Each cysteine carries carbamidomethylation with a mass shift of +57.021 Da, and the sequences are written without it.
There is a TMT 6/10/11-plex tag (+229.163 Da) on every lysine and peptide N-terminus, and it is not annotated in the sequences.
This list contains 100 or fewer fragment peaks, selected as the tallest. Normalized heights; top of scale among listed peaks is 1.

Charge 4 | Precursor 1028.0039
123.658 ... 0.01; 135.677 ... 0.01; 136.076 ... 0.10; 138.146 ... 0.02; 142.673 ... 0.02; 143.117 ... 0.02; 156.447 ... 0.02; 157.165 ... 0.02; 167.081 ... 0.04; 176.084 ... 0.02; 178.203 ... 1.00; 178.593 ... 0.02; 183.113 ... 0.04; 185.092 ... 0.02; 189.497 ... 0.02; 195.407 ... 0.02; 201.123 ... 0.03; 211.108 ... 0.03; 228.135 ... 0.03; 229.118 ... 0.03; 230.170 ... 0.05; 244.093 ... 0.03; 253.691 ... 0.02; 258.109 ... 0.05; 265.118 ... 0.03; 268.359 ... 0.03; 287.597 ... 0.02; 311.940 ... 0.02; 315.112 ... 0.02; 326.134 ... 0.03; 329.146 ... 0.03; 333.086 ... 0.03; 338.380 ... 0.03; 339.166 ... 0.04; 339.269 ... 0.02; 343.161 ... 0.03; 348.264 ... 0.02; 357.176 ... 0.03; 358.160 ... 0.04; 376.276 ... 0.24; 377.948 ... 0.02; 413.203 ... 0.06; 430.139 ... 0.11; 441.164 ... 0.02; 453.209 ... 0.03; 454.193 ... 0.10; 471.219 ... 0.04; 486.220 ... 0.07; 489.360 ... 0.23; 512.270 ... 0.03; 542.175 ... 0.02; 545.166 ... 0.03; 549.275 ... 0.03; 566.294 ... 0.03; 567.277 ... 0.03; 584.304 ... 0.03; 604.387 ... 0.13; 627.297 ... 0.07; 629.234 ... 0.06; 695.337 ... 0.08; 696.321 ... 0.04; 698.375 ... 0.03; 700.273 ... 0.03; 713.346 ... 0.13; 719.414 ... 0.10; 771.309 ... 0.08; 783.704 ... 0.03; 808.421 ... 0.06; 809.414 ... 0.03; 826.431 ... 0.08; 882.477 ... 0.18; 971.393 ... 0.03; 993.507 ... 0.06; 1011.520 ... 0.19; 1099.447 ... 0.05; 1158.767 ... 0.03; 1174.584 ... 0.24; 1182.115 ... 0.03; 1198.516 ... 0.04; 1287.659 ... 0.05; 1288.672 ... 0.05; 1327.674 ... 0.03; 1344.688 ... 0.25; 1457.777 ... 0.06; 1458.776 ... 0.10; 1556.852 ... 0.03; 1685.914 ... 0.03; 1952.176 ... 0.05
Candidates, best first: {"QDLELPSVEVDPCGDAQAAAEGAVLGLYEYDDLK": 0.90}
Modifications: only the fixed ones
Error: -9.1 ppm
Intensity explained: 48%
Cleavages seen: 11 of 33
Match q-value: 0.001
From protein: Cytosol aminopeptidase (Lap3, Q9CPY7)
Taxon: Mus musculus
Order taken from the database: Q1-A23
Matched peaks: 376.276 -> y1 | 489.360 -> y2 | 604.387 -> y3 | 719.414 -> y4 | 882.477 -> y5 | 1011.520 -> y6 | 1174.584 -> y7 | 1287.659 -> y8 | 1344.688 -> y9 | 1457.777 -> y10 | 1556.852 -> y11 | 993.507 -> y6-H2O | 1327.674 -> y9-NH3 | 228.135 -> int. GAV | 244.093 -> int. GDA | 258.109 -> int. AEG | 315.112 -> int. PCG | 329.146 -> int. AAEG | 333.086 -> int. CGD | 343.161 -> int. AAAE | 357.176 -> int. EGAV | 358.160 -> int. DLE | 413.203 -> int. PSVE | 430.139 -> int. DPCG | 512.270 -> int. PSVEV | 627.297 -> int. PSVEVD | 629.234 -> int. PCGDAQ | 136.076 -> Imm-Y | 230.170 -> intact tag | 1288.672 -> y8 isotope | 1458.776 -> y10 isotope

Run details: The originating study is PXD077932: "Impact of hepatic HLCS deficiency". The sample comes from Mus musculus. The digest was prepared with trypsin. Fragmentation was carried out by HCD, with Orbitrap Fusion Lumos as the instrument.